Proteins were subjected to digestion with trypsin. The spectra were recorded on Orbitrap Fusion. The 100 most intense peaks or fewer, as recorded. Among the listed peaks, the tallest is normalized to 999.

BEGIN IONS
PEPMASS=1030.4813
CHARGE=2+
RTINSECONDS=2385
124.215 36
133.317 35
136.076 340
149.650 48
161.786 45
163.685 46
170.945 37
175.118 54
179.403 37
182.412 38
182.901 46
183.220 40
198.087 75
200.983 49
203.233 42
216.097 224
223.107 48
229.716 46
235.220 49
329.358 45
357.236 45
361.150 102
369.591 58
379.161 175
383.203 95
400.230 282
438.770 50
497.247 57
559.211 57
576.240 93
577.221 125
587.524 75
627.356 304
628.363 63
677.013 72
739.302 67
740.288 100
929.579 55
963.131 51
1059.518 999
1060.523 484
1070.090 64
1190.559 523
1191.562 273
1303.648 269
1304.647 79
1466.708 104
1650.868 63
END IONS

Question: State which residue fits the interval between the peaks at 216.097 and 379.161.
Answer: A residue mass of 163.063, that of tyrosine (Y), matches the observed gap of 163.064.

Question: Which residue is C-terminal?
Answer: Arginine [R].

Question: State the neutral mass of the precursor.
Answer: From (m/z − 1.00728) × 2 we get 2058.948 Da.

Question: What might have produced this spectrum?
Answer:
#1 QSYSQYIMPYGDLNPGAR [0.99]

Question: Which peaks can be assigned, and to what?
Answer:
136.076: Imm-Y
175.118: y1
198.087: b2-H2O
216.097: b2
361.150: b3-H2O
379.161: b3
383.203: y4-NH3
400.230: y4
497.247: y5-NH3
576.240: b5-H2O
577.221: b5-NH3
627.356: y6
628.363: y6 isotope
739.302: b6-H2O
740.288: b6-NH3
1059.518: y10
1060.523: y10 isotope
1190.559: y11
1191.562: y11 isotope
1303.648: y12
1304.647: y12 isotope
1466.708: y13

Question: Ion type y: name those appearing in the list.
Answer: y1, y4, y6, y10, y11, y12 and y13.

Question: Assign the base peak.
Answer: m/z 1059.518 = y10; the last 10 residues (PYGDLNPGAR), charge 1+.